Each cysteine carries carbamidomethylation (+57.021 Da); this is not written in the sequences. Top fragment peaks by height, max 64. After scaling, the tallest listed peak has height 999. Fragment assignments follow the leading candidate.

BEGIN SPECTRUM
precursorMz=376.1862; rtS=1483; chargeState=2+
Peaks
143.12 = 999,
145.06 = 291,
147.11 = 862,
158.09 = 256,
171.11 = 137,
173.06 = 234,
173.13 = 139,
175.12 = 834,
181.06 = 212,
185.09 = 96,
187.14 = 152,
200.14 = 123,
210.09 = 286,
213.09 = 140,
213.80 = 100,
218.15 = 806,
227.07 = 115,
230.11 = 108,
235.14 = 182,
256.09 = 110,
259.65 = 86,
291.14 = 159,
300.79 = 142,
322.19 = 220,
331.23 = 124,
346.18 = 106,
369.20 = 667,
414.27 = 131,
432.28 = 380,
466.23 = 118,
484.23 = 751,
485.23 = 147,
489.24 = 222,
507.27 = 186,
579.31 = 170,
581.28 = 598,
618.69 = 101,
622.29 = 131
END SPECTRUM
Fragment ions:
m/z 147.11: y1 +K
m/z 218.15: y2 +A
m/z 331.23: y3 +I
m/z 432.28: y4 +T
m/z 579.31: y5 +M(ox)
m/z 173.06: b2 +DG
m/z 200.14: y2-18
m/z 414.27: y4-18
m/z 256.09: b3-64
m/z 145.06: a2
Proposed peptides:
1. DGM(ox)TIAK (99%)
Modified residues: oxidation on M3
Calculated mass: 750.3582 Da
Error: -0.5 ppm
Intensity explained: 30%
Backbone bonds with an ion: 5 of 6
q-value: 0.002
Order taken from the database: D1-G2

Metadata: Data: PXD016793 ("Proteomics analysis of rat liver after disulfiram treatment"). The biological source of the sample is Rattus norvegicus. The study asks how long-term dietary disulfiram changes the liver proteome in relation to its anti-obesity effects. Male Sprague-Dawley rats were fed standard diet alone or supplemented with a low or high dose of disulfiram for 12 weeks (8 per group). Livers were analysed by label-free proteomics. Liver homogenized in sodium deoxycholate buffer, reduced/alkylated (TCEP, chloroacetamide), trypsin digested, SDB-RPS StageTip cleanup; nanoLC C18 120 min gradient, Q Exactive HF-X DDA top20 HCD positive mode; MaxQuant LFQ. Recorded for this sample: strain: Sprague-Dawley; material: liver; treatment: disulfiram; dose: 100 mg/kg body weight; medium: standard diet; time: 12 weeks. Peptides were generated by digestion with trypsin. The experiment used HCD for fragmentation.